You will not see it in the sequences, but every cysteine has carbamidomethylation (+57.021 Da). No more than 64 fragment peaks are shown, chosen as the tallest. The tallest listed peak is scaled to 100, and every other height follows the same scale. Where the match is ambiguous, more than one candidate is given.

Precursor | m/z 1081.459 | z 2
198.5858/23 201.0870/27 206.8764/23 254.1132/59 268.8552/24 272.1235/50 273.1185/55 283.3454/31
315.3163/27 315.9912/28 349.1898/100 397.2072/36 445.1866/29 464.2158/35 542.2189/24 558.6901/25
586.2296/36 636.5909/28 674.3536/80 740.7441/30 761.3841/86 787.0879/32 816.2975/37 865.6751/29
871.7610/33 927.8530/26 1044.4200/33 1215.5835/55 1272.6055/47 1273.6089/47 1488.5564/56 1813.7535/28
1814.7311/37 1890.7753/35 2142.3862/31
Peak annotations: 349.1898 is y(3), 1813.7535 is b(16)
Putative peptide: YRPCHSRSSSSSSSCSSSR
Probability correct: 60%

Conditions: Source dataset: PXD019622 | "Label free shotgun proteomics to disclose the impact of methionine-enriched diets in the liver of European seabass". Sampled organism(s): Dicentrarchus labrax. The sample: material: liver; time: 85 days of feeding. Protease used: trypsin. The instrument in this experiment was Q Exactive.